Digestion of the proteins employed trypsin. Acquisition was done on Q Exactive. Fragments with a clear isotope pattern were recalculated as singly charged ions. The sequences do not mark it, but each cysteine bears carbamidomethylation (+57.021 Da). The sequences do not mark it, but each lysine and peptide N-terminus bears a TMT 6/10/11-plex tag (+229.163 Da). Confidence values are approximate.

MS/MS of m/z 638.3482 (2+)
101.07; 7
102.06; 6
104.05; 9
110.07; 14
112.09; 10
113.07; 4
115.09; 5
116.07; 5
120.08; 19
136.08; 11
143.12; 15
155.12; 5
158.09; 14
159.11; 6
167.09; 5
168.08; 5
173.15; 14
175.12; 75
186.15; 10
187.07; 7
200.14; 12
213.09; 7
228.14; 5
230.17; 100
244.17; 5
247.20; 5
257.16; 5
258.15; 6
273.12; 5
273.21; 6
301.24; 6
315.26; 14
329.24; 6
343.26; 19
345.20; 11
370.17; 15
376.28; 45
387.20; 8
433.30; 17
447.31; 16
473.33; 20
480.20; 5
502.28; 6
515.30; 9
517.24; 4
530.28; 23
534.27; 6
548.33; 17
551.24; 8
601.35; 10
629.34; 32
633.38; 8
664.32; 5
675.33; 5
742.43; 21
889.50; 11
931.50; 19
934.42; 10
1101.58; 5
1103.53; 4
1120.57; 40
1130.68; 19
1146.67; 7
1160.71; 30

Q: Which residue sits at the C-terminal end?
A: The residue is arginine (R).

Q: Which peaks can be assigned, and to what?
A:
| m/z | ion |
|---|---|
| 175.12 | y1 |
| 387.20 | y3 |
| 534.27 | y4 |
| 931.50 | y8 |
| 345.20 | b1 |
| 530.28 | b3 |
| 629.34 | b4 |
| 742.43 | b5 |
| 889.50 | b6 |
| 1101.58 | b8 |
| 158.09 | y1-NH3 |
| 273.12 | y2-NH3 |
| 370.17 | y3-NH3 |
| 517.24 | y4-NH3 |
| 502.28 | a3 |
| 601.35 | a4 |
| 101.07 | immonium Q |
| 112.09 | immonium R-NH3 |
| 120.08 | immonium F |
| 230.17 | whole tag |

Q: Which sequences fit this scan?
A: {"DGQVIFPDR": 0.99}

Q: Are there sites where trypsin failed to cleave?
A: Missed sites: 0.